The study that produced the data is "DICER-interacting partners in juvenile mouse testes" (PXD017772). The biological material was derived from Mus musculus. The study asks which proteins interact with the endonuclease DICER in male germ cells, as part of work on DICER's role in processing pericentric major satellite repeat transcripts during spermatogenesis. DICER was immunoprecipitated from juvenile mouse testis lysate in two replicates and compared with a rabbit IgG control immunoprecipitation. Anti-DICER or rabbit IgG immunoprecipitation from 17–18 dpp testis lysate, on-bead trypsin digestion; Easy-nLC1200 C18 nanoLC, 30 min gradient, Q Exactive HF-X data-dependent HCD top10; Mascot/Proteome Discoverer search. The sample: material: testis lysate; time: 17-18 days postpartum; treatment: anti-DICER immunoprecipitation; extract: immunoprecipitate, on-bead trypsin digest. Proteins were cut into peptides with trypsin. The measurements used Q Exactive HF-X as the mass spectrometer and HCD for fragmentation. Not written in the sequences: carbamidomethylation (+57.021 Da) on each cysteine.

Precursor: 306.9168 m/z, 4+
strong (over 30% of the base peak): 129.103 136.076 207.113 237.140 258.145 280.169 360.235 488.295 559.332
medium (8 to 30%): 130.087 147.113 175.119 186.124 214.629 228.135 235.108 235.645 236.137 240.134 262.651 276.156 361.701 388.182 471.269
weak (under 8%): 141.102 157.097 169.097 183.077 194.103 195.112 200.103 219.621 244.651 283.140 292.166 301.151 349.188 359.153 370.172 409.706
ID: GKYKEETIEK [fairly high]
Modified residues: none
Calculated monoisotopic mass: 1223.6398 Da
Error: -1.4 ppm
Bonds covered: 4 of 9
Residues the ladder does not order: G1-K2, K4-I8
Interpreted peaks: 147.113 [y1]; 276.156 [y2]; 186.124 [b2]; 349.188 [b3]; 129.103 [y1-H2O]; 130.087 [y1-NH3]; 258.145 [y2-H2O]; 169.097 [b2-NH3]; 409.706 [b7-H2O^2]; 136.076 [Imm-Y]